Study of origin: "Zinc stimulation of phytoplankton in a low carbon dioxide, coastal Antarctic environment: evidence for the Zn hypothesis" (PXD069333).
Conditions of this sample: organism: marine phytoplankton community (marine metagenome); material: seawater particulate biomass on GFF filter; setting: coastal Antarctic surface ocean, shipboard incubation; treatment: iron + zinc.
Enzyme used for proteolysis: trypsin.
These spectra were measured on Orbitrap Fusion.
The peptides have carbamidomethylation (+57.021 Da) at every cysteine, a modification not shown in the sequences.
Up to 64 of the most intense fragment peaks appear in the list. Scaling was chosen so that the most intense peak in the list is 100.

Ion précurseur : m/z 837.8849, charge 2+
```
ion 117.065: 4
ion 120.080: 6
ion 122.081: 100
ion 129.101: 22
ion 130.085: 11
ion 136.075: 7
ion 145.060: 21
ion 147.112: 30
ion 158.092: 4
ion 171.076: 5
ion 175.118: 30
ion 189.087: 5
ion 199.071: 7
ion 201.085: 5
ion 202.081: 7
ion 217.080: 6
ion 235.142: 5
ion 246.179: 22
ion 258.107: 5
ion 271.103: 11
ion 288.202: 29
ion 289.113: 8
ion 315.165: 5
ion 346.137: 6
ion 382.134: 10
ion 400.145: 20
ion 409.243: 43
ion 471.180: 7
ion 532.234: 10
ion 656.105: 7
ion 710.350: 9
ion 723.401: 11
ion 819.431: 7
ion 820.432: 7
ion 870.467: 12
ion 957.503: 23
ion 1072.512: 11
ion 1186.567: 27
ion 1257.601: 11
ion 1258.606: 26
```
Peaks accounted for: y1 +K 147.112, y2 +V 246.179, y3 +Y 409.243, y6 +TNV 723.401, y7 +F 870.467, y8 +S 957.503, y10 +ND 1186.567, y11 +A 1257.601, b2 +SG 145.060, b3 +G 202.081, b4 +S 289.113, y1-H2O 129.101, y1-NH3 130.085, b4-H2O 271.103, b5-H2O 400.145, b6-H2O 471.180, a2 117.065, int SE-CO 189.087, int SE-H2O 199.071, int EA 201.085, int SE 217.080, int TNV 315.165, immonium F 120.080, immonium Y 136.075
Putative peptide: SGGSEANDSFTNVYVK
Estimated probability: 99%
Calculated mass: 1673.7533 Da; Bonds covered: 11 of 15; Neutral mass: 1673.755 Da; Residues the ladder does not order: S1-G2, N7-D8, T11-V13